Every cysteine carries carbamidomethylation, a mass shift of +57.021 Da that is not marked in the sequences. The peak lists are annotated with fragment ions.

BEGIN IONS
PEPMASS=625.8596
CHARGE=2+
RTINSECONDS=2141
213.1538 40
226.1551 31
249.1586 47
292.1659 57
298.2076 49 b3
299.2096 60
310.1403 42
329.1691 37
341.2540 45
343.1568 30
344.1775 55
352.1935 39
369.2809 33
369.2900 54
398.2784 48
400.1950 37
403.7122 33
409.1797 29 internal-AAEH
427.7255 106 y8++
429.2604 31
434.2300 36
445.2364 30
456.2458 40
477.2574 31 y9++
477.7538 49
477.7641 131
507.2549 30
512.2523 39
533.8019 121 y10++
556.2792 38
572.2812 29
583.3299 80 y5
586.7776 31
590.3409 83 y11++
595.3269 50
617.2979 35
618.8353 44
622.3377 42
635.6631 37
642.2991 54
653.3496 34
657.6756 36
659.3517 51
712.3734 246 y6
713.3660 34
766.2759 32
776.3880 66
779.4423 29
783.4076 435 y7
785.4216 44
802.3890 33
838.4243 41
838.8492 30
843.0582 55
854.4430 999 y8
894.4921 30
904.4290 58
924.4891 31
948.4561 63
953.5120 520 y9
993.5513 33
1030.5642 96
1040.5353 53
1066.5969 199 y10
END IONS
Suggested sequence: ALLVAAEHLSAR
Reliability: firm, 99%
Mods: none
Chemical formula: C55H95N17O16
Calculated monoisotopic mass: 1249.7143 Da
Backbone bonds with an ion: 7 of 11
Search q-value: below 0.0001
Protein's organism: Homo sapiens
Observed mass: 1249.705 Da
Residues the ladder does not order: H8-R12

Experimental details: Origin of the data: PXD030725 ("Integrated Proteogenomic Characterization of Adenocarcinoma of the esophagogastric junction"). The sample under study is from Homo sapiens. Recorded for this sample: material: esophagogastric junction tissue. The proteins had been digested by trypsin. The peptides were measured on autoflex.